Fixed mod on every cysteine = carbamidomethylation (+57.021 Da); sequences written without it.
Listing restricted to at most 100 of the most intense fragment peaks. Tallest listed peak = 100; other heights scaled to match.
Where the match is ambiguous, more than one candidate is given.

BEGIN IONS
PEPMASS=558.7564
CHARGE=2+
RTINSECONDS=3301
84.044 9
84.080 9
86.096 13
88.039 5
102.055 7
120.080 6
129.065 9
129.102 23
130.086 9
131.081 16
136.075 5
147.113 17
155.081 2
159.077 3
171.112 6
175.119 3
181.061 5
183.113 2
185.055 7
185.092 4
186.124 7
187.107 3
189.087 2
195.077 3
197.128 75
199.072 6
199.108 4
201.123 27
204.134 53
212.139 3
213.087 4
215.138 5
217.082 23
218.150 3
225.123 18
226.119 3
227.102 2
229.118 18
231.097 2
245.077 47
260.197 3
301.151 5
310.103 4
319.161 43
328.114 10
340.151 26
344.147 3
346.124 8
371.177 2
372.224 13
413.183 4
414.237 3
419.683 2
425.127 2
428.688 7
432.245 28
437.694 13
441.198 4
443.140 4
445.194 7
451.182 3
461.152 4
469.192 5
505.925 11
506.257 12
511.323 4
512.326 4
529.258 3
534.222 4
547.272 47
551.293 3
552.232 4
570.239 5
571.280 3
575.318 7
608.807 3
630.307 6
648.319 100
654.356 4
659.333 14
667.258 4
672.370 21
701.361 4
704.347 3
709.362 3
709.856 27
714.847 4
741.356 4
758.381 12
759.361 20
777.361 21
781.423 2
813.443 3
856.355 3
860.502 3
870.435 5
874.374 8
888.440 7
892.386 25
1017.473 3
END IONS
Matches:
#1 [Gln->pyro-Glu]-QIDETDLDGK (confidence 99%)
Modifications: cyclisation to pyroglutamate on the N-terminus
Elemental formula: C46H73N11O21
Theoretical neutral mass: 1115.4982 Da
Precursor neutral mass: 1115.498 Da
Matched peaks: 147.113 [y1] | 204.134 [y2] | 319.161 [y3] | 432.245 [y4] | 547.272 [y5] | 648.319 [y6] | 777.361 [y7] | 892.386 [y8] | 225.123 [b2] | 340.151 [b3] | 469.192 [b4] | 570.239 [b5] | 129.102 [y1-H2O] | 130.086 [y1-NH3] | 186.124 [y2-H2O] | 187.107 [y2-NH3] | 301.151 [y3-H2O] | 414.237 [y4-H2O] | 529.258 [y5-H2O] | 630.307 [y6-H2O] | 874.374 [y8-H2O] | 437.694 [y8-H2O++] | 451.182 [b4-H2O] | 552.232 [b5-H2O] | 667.258 [b6-H2O] | 84.044 [a1] | 197.128 [a2] | 441.198 [a4] | 189.087 [int TD-CO] | 199.072 [int TD-H2O] | 201.123 [int ID-CO] | 213.087 [int ET-H2O] | 217.082 [int TD] | 229.118 [int ID] | 231.097 [int ET] | 245.077 [int DE] | 328.114 [int DET-H2O] | 344.147 [int DLD] | 346.124 [int DET] | 445.194 [int TDLD] | 461.152 [int DETD] | 84.080 [imm K-NH3] | 86.096 [imm L/I] | 88.039 [imm D] | 102.055 [imm E]

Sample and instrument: Sample: Lathyrus oleraceus. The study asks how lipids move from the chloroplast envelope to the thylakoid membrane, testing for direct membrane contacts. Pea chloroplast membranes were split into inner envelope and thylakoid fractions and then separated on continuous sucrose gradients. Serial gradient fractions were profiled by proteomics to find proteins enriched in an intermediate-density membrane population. The sample: material: chloroplast membrane fraction; extract: sucrose gradient membrane fraction, in-gel tryptic digest. Protease for the digest: trypsin. Run on Orbitrap Eclipse.